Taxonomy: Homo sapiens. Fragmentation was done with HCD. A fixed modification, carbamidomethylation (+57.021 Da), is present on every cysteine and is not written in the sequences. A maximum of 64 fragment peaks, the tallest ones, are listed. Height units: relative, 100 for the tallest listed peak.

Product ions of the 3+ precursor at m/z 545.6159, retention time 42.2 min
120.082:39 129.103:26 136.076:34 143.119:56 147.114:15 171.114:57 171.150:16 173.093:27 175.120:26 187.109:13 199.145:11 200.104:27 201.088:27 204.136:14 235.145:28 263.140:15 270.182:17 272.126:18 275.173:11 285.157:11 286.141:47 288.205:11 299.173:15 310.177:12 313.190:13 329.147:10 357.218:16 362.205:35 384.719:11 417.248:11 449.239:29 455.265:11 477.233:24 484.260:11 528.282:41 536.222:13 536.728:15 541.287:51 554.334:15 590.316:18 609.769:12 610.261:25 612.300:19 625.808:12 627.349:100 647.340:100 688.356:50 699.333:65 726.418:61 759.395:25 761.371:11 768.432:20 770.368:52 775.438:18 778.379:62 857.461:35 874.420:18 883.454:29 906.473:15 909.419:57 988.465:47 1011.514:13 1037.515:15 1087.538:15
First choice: KAEAQVVMMGLDSAGK (prob. 99%)
Modifications: none
Chemical formula: C68H119N19O23S2
Monoisotopic mass: 1633.8168 Da
Mass error: +5.6 ppm
Matched intensity: 41%
Backbone bonds with an ion: 11 of 15
Protein match: ADP-ribosylation factor-like protein 11 (ARL11, Q969Q4)
Taxon: Homo sapiens
Residues the ladder does not order: K1-Q5
Peak annotations: 129.103 -> y1-H2O, 147.114 -> y1, 173.093 -> y4-NH3 2+, 187.109 -> y2-NH3, 204.136 -> y2, 272.126 -> internal AEA, 275.173 -> y3, 286.141 -> internal GLD, 299.173 -> internal AQV, 329.147 -> internal EAQ, 362.205 -> y4, 477.233 -> y5, 528.282 -> b5, 590.316 -> y6, 627.349 -> b6, 647.340 -> y7, 726.418 -> b7, 778.379 -> y8, 857.461 -> b8, 909.419 -> y9